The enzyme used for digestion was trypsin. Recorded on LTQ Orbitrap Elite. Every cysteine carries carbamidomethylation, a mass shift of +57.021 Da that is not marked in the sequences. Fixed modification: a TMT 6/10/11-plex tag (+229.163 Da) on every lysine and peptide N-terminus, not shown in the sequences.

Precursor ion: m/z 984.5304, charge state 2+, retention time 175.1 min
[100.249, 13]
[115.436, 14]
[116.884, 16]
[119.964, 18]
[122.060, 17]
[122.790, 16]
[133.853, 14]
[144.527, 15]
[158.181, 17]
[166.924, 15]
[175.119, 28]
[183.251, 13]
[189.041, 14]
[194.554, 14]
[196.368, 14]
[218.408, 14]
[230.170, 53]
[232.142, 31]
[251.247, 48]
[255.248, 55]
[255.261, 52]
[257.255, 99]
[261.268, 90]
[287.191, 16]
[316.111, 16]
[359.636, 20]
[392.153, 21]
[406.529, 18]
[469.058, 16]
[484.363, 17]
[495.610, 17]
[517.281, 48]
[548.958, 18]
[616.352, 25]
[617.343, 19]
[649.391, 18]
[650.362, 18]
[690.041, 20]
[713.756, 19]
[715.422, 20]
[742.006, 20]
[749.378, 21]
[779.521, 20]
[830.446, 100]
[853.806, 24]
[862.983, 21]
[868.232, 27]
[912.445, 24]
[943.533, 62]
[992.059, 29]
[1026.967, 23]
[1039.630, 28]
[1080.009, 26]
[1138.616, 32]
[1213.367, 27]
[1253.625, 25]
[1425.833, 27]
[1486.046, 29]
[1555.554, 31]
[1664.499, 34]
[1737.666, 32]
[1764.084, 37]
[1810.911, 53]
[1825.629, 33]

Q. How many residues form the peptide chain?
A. The peptide is 16 residues long.

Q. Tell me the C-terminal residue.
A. Arginine, symbol R.

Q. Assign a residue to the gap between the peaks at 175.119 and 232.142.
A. The observed gap, 57.023, agrees with the residue mass of glycine (G), 57.021.

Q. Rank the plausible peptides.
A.
* GTEVVDLIYTVSTEGR (99%)

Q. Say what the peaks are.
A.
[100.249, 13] ?
[115.436, 14] ?
[116.884, 16] ?
[119.964, 18] ?
[122.060, 17] ?
[122.790, 16] ?
[133.853, 14] ?
[144.527, 15] ?
[158.181, 17] ?
[166.924, 15] ?
[175.119, 28] y1
[183.251, 13] ?
[189.041, 14] ?
[194.554, 14] ?
[196.368, 14] ?
[218.408, 14] ?
[230.170, 53] intact tag
[232.142, 31] y2
[251.247, 48] ?
[255.248, 55] ?
[255.261, 52] ?
[257.255, 99] ?
[261.268, 90] ?
[287.191, 16] b1
[316.111, 16] ?
[359.636, 20] ?
[392.153, 21] ?
[406.529, 18] ?
[469.058, 16] ?
[484.363, 17] ?
[495.610, 17] ?
[517.281, 48] b3
[548.958, 18] ?
[616.352, 25] b4
[617.343, 19] ?
[649.391, 18] ?
[650.362, 18] ?
[690.041, 20] ?
[713.756, 19] ?
[715.422, 20] b5
[742.006, 20] ?
[749.378, 21] y7
[779.521, 20] ?
[830.446, 100] b6
[853.806, 24] ?
[862.983, 21] ?
[868.232, 27] ?
[912.445, 24] y8
[943.533, 62] b7
[992.059, 29] ?
[1026.967, 23] ?
[1039.630, 28] ?
[1080.009, 26] ?
[1138.616, 32] y10
[1213.367, 27] ?
[1253.625, 25] y11
[1425.833, 27] ?
[1486.046, 29] ?
[1555.554, 31] ?
[1664.499, 34] ?
[1737.666, 32] ?
[1764.084, 37] ?
[1810.911, 53] ?
[1825.629, 33] ?

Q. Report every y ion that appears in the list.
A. y1, y2, y7, y8, y10 and y11.

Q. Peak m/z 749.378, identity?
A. m/z 749.378 corresponds to y7, i.e. the last 7 residues (TVSTEGR), charge 1+.